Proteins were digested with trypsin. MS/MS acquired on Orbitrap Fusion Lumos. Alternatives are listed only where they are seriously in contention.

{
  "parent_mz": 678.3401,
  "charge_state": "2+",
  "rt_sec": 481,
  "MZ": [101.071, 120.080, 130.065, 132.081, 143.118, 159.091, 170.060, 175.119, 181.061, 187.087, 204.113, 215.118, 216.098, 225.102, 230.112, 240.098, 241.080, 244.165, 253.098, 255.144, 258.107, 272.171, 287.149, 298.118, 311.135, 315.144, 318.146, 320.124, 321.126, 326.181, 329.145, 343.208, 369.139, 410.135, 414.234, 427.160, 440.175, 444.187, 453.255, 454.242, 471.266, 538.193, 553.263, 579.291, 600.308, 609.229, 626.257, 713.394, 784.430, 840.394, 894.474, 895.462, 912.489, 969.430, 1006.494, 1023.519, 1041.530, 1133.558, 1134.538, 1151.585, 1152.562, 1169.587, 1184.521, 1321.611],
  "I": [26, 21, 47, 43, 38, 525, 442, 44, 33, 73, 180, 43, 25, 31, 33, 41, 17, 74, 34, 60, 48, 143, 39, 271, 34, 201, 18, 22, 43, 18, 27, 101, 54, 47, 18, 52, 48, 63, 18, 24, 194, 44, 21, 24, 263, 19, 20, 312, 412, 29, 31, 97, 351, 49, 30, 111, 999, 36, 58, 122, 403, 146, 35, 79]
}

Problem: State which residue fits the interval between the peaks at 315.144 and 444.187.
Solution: Between the peaks lies a gap of 129.043, matching glutamate (E), for which the residue mass is 129.043.

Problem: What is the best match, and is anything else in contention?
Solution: WQEQALEQAPR 99%

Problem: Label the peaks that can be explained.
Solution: 101.071 -> immonium Q, 159.091 -> immonium W, 175.119 -> y1, 230.112 -> internal QE-CO, 240.098 -> internal QE-H2O, 255.144 -> y2-NH3, 258.107 -> internal QE, 272.171 -> y2, 287.149 -> a2, 298.118 -> b2-NH3, 311.135 -> internal EQA-H2O, 315.144 -> b2, 326.181 -> y3-NH3, 329.145 -> internal EQA, 343.208 -> y3, 427.160 -> b3-NH3, 444.187 -> b3, 453.255 -> y4-H2O, 454.242 -> y4-NH3, 471.266 -> y4, 600.308 -> y5, 626.257 -> b5-NH3, 713.394 -> y6, 784.430 -> y7, 894.474 -> y8-H2O, 895.462 -> y8-NH3, 912.489 -> y8, 1023.519 -> y9-H2O, 1041.530 -> y9, 1151.585 -> y10-H2O, 1152.562 -> y10-NH3, 1169.587 -> y10

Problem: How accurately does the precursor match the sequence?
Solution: The theoretical value, m/z 678.3388, yields a relative error of +2.0 ppm.

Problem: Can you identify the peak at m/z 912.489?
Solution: The ion observed at m/z 912.489 is y8. It represents the last 8 residues (QALEQAPR), charge 1+.

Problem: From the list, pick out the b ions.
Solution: b2 and b3.